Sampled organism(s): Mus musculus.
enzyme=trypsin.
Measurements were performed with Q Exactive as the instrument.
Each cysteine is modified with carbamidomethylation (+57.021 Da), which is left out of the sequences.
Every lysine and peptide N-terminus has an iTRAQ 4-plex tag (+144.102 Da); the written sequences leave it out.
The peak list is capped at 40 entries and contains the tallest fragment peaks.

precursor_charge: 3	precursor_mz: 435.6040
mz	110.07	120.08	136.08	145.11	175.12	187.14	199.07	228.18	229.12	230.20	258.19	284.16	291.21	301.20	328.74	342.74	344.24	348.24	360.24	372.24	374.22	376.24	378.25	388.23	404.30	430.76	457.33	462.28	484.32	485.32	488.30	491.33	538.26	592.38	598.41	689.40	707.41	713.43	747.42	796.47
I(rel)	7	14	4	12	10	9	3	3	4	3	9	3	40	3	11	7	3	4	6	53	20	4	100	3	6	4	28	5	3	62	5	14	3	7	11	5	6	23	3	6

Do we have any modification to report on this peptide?
No, none.

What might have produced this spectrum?
LNILDTLSK (prob. 99%)

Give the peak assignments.
291.21: y(1)
378.25: y(2)
491.33: y(3)
592.38: y(4)
707.41: y(5)
258.19: b(1)
372.24: b(2)
485.32: b(3)
598.41: b(4)
713.43: b(5)
360.24: y(2)-H2O
689.40: y(5)-H2O
796.47: b(6)-H2O
230.20: a(1)
344.24: a(2)
457.33: a(3)
229.12: internal-LD
145.11: whole tag

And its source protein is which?
26S proteasome non-ATPase regulatory subunit 2 (Psmd2, Q8VDM4), residues 704 to 712.